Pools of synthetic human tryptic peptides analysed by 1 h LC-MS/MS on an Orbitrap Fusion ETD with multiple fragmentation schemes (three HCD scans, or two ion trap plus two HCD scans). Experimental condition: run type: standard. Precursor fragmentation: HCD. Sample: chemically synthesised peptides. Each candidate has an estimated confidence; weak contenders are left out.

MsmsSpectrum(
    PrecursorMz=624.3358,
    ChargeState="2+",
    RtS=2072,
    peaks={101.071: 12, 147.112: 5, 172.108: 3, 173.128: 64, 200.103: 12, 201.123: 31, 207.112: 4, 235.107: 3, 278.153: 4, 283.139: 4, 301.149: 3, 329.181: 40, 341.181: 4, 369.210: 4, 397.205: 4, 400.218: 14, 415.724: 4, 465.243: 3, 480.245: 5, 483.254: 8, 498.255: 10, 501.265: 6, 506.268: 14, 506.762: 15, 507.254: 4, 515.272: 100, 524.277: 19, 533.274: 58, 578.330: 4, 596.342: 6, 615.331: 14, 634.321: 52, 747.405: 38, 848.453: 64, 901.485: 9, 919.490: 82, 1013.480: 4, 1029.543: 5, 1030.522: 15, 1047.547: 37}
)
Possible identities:
1. SIQATLTPSAMK - 99%
Mods: none
Precursor error: -1.7 ppm
Explained peaks:
y1 147.112
y2 278.153
y5 533.274
y6 634.321
y7 747.405
y8 848.453
y9 919.490
y10 1047.547
y10++ 524.277
b2 201.123
b3 329.181
b4 400.218
b5 501.265
y8-H2O++ 415.724
y9-H2O 901.485
y10-H2O 1029.543
y10-NH3 1030.522
b5-H2O 483.254
b6-H2O 596.342
a2 173.128
p-H2O++ 615.331
internal QA-CO 172.108
internal QA 200.103
internal QAT-H2O 283.139
internal QAT 301.149
imm. Q 101.071